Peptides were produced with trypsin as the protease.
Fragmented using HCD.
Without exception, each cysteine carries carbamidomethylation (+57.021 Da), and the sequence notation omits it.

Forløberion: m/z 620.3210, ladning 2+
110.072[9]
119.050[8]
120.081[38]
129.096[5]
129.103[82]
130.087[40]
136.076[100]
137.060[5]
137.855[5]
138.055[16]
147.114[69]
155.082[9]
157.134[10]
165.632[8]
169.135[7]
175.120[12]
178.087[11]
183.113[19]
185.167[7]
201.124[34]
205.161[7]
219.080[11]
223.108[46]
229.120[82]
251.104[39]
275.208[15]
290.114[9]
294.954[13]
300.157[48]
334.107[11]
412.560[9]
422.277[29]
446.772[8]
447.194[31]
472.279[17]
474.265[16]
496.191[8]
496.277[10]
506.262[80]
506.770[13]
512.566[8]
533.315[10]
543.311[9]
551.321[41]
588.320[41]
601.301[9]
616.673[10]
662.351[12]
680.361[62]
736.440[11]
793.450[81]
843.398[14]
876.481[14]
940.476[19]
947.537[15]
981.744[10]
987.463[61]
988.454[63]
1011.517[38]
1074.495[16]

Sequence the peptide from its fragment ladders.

Precursor (2+) at m/z 620.3210: neutral mass 1238.627 Da.

y series | from C-terminus | start H2O + H+ (19.018):
y1 147.114: +128.096 = K
y2 275.208: +128.094 = K
y3 422.277: +147.069 = F
y4 551.321: +129.044 = E
y5 680.361: +129.040 = E
y6 793.450: +113.089 = L/I
y7 940.476: +147.026 = M(+15.99)
y8 1011.517: +71.041 = A
From the final y ion to the whole peptide (MH+): 228.12 = possibly D + L/I, or E + V (order not shown)

Start at 1.007 (a proton) and follow the b series from the N-terminus:
b2 229.120: +228.113 = possibly D + L/I, or E + V, or M + P (order not shown)
b3 300.157: +71.037 = A
b4 447.194: +147.037 = M(+15.99)

Putting the steps together: {228.113}AM(+15.99)LEEFKK. This is not a full sequence. Any L could be I.

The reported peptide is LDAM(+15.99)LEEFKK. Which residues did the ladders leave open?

- LD: calculated 228.111, observed 228.113
Peptide mass: 1238.622 Da (calculated).

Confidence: 99%
Interpreted peaks: y(1)-H2O 129.103; b(2) 229.120; y(6) 793.450; y(8)^2 506.262; y(1) 147.114; y(5) 680.361; b(3) 300.157; precursor-CH4SO^2 588.320; y(4) 551.321; y(1)-NH3 130.087; y(8) 1011.517; F immonium 120.081; a(2) 201.124; b(4) 447.194; y(3) 422.277; y(7) 940.476; y(8)-CH4SO^2 474.265; y(2) 275.208; y(7)-CH4SO 876.481; y(5)-H2O 662.351; DAM(+15.99) internal 334.107; AM(+15.99) internal 219.080; b(5)-CH4SO 496.277; y(4)-H2O 533.315